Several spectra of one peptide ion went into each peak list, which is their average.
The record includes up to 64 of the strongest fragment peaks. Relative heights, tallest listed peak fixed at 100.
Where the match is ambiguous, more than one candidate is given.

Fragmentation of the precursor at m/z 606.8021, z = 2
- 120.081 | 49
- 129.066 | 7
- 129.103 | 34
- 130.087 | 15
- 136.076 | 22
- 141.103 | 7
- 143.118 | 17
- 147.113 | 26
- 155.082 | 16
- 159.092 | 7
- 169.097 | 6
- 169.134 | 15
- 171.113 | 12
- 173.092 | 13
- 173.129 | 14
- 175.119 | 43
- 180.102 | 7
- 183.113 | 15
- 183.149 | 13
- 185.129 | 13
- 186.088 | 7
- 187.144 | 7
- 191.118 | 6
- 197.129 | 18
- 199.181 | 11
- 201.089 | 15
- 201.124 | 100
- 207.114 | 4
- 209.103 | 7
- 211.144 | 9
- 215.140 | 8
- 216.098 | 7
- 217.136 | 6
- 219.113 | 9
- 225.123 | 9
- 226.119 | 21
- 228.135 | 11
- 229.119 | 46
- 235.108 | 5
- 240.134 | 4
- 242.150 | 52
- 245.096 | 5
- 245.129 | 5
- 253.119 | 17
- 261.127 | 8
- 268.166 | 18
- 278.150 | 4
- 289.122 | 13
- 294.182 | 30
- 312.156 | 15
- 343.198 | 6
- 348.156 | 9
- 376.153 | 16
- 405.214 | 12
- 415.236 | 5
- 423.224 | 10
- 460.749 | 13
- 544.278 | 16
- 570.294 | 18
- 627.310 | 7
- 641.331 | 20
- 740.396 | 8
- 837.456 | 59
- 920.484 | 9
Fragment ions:
147.11 → y1
294.18 → y2
423.22 → y3
570.29 → y4
641.33 → y5
740.40 → y6
837.46 → y7
229.12 → b2
376.15 → b3
129.10 → y1-H2O
130.09 → y1-NH3
405.21 → y3-H2O
920.48 → y8-CH4SO
312.16 → b3-CH4SO
201.12 → a2
348.16 → a3
143.12 → internal VA-CO
169.13 → internal PV-CO
171.11 → internal VA
191.12 → internal AF-CO
197.13 → internal PV
219.11 → internal AF
245.10 → internal M[+15.9949]P
261.13 → internal IM[+15.9949]
268.17 → internal PVA
415.24 → internal PVAF
544.28 → internal PVAFE
120.08 → imm F
Best hit: DIM[+15.9949]PVAFEFK - 0.99
PTMs: oxidation on M3
Explained intensity: 58%
Bonds covered: 8 of 9
Protein: Uncharacterized protein YfdQ (yfdQ, P76513)
Residues the ladder does not order: D1-I2

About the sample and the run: organism=Escherichia coli. The spectra were recorded with HCD fragmentation.